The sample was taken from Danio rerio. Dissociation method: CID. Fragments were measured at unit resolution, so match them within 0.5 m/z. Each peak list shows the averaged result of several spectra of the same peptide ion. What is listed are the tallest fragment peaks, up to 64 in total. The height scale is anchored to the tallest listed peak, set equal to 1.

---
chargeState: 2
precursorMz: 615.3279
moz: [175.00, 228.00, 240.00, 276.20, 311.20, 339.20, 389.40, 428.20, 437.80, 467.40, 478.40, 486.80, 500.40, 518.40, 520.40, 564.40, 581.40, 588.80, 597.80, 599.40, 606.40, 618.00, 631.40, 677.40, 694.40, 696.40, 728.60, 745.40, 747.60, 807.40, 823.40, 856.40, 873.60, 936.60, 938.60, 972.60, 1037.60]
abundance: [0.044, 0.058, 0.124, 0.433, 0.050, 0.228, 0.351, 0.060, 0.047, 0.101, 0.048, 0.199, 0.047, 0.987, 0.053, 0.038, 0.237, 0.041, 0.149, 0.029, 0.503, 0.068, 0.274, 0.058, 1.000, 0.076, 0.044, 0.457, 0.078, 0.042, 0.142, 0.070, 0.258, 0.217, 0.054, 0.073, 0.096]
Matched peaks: 175.00 y1 +R, 276.20 y2 +T, 389.40 y3 +I, 518.40 y4 +E, 631.40 y5 +I, 745.40 y6 +N, 873.60 y7 +Q, 972.60 y8 +V, 486.80 y8^2+, 599.40 b5, 500.40 y4-18, 856.40 y7-17, 240.00 b2-18, 339.20 b3-18, 467.40 b4-18, 581.40 b5-18, 694.40 b6-18, 823.40 b7-18, 936.60 b8-18, 1037.60 b9-18, 606.40 precursor-18^2+
Hits:
#1 EQVQNIEITR - 99%
Modifications: none
Matched intensity: 86%
Cleavages seen: 8 of 9
Order not shown by the fragments: E1-Q2